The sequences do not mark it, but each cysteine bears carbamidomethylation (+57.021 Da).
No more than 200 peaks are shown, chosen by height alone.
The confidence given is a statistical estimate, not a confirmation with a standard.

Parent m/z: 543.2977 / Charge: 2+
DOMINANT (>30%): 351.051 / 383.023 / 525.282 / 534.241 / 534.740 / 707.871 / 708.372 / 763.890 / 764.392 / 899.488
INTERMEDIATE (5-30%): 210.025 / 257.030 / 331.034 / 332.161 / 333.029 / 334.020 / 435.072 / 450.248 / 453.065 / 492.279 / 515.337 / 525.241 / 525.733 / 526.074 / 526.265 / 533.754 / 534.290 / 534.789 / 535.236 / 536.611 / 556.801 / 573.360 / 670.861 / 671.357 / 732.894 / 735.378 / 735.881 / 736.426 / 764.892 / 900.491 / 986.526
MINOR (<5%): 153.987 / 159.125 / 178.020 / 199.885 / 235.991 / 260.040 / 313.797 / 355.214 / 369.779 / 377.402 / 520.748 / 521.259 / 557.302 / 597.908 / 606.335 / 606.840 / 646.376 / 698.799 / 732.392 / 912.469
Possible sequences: {"VSYYIDVVK": 0.90}
Molecular formula: C52H80N10O15; Calculated mass: 1084.5805 Da; Residues whose order the peaks leave open: I5-K9
Annotated peaks:
- y5, 573.36
- y6, 736.43
- y7, 899.49
- y7^2, 450.25
- y8, 986.53
- b3-H2O, 332.16
- p-H2O^2, 534.29
- p-H2O^2+i, 534.79
- y7+i, 900.49

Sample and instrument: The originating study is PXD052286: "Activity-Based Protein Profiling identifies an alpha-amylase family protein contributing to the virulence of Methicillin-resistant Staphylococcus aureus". Derived from Staphylococcus aureus. Sample conditions: strain: USA300 JE2; material: cells; medium: tryptic soy agar with 100 mM MgCl2; time: 24 h growth; extract: streptavidin enrichment of probe-labelled proteins. Proteins were proteolysed with trypsin. Which instrument and fragmentation? LTQ Orbitrap and CID.